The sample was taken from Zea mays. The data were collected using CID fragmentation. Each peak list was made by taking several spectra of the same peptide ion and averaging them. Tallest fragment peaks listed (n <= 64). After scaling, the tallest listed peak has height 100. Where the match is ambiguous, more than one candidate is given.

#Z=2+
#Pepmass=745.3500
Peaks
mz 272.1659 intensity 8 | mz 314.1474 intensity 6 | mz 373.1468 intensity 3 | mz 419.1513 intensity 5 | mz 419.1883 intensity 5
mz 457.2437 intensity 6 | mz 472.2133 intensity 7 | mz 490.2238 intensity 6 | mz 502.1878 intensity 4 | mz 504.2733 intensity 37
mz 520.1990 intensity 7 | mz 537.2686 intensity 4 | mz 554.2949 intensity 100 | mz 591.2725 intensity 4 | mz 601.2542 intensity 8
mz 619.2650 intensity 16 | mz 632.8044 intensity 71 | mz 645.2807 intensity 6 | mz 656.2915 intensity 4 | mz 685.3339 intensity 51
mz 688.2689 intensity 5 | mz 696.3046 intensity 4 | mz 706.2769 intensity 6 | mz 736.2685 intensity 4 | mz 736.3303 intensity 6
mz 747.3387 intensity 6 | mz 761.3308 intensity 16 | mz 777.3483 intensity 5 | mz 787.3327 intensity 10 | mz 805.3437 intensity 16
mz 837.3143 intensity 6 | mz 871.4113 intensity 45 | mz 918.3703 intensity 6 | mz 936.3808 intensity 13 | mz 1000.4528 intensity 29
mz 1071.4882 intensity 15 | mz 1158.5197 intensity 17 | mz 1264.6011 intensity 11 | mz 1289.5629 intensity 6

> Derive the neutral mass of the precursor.
A neutral mass of 1488.685 Da follows from (m/z − 1.00728) × 2.

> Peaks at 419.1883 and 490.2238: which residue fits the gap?
Gap 71.0355: alanine (A), residue mass 71.0371.

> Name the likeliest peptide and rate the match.
VTMSAEWMPGQPR
Estimated probability: 0.99

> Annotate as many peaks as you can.
272.17 -> y2+; 314.15 -> b3-H2O+; 419.15 -> int. MSAE; 419.19 -> b4+; 457.24 -> y4+; 472.21 -> b5-H2O+; 490.22 -> b5+; 537.27 -> y5-NH3+; 554.29 -> y5+; 591.27 -> a6+; 601.25 -> b6-H2O+; 619.27 -> b6+; 645.28 -> y11++; 685.33 -> y6+; 736.33 -> parent-H2O++; 777.35 -> a7+; 787.33 -> b7-H2O+; 805.34 -> b7+; 871.41 -> y7+; 918.37 -> b8-H2O+; 936.38 -> b8+; 1000.45 -> y8+; 1071.49 -> y9+; 1158.52 -> y10+; 1289.56 -> y11+

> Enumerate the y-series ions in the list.
y2, y4, y5, y6, y7, y8, y9, y10 and y11.

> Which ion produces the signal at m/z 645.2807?
That's y11++ at m/z 645.2807, in other words the last 11 residues (MSAEWMPGQPR), charge 2+.

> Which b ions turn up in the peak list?
b4, b5, b6, b7 and b8.